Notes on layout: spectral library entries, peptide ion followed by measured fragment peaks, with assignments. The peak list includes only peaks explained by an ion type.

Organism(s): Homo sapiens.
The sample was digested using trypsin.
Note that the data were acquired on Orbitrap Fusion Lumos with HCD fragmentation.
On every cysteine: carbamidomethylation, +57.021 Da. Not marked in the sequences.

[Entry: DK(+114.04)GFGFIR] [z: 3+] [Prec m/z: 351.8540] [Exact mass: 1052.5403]
Ion m/z,int,ion
120.080,100,immonium F
158.092,7,y1-NH3
175.118,28,y1
177.101,31,internal GF-CO
205.096,9,internal GF
218.139,3,y3++
271.176,13,y2-NH3
288.202,28,y2
310.150,5,b5++
318.180,3,internal GFI
340.159,2,b2-H2O
358.170,3,b2
397.181,3,b3-H2O
415.194,7,b3
418.244,2,y3-NH3
435.271,12,y3
475.266,3,y4-NH3
492.292,62,y4
639.362,5,y5
696.381,12,y6
Certainty: high, 99%

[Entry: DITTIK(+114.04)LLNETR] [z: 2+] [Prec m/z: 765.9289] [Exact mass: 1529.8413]
Ion m/z,int,ion
175.120,12,y1
201.123,36,a2
229.117,16,b2
276.167,20,y2
413.204,26,b4-H2O
494.280,9,y7++
519.254,26,y4
526.290,10,b5-H2O
632.334,34,y5
745.419,50,y6
987.560,100,y7
1100.638,22,y8
1201.684,16,y9
1202.684,17,y9 isotope
1302.746,11,y10
Certainty: high, 99%

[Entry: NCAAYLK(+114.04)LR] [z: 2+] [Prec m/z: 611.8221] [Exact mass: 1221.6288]
Ion m/z,int,ion
175.118,33,y1
275.080,49,b2
346.119,38,b3
806.489,50,y5
877.532,63,y6
948.564,100,y7
Certainty: high, 99%

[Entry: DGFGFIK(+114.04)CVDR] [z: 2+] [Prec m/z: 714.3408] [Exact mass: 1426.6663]
Ion m/z,int,ion
175.119,23,y1
205.097,19,internal GF
320.125,19,b3
377.144,27,b4
526.270,17,y7++
549.247,51,y4
554.780,24,y8++
791.382,100,y5
904.467,76,y6
1051.546,35,y7
1108.558,82,y8
Certainty: high, 99%

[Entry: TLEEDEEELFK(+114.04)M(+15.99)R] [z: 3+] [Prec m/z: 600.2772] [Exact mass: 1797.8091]
Ion m/z,int,ion
187.144,100,a2
215.139,13,b2
245.075,13,internal ED
259.092,9,internal EE
322.155,13,y2
500.293,11,y3-CH4SO
564.294,15,y3
647.364,14,y4-CH4SO
711.367,22,y4
760.443,11,y5-CH4SO
824.443,12,y5
953.481,14,y6
Certainty: high, 99%